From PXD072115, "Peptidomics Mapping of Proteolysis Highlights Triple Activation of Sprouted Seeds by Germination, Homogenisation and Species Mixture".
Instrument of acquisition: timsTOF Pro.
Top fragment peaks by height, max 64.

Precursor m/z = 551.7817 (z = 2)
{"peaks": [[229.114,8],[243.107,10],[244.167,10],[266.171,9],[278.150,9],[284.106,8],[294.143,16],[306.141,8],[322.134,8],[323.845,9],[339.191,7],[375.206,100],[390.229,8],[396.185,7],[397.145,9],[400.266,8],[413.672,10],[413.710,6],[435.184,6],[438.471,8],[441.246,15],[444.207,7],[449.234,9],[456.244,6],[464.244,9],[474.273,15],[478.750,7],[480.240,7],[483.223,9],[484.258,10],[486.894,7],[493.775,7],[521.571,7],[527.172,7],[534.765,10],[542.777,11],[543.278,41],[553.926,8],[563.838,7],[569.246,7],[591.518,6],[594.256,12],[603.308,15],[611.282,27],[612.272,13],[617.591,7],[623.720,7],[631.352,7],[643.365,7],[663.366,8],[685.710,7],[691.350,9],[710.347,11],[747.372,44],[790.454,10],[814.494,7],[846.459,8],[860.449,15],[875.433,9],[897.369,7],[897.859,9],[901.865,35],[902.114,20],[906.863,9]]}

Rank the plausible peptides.
QNLGSEVPMK
Probability: 99%

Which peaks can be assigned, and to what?
- 375.21: y3
- 747.37: y7
- 543.28: precursor-NH3^2+
- 611.28: b6-H2O
- 860.45: y8
- 603.31: y5
- 474.27: y4
- 612.27: b6-NH3
- 542.78: precursor-H2O^2+
- 710.35: b7-H2O
- 243.11: b2
- 278.15: y2
- 483.22: b5-NH3
- 396.19: b4-NH3
- 478.75: y9-H2O^2+

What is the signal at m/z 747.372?
m/z 747.372 is y7: the last 7 residues (GSEVPMK), charge 1+.

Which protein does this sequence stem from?
NADPH-dependent aldehyde reductase 1, chloroplastic-like (LOC101505375, A0A1S2YP40, Cicer arietinum), residues 245 to 254 (shared; other genes: 1).

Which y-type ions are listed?
y2, y3, y4, y5, y7 and y8.

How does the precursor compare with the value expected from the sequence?
0.0 ppm, based on a calculated m/z of 551.7817.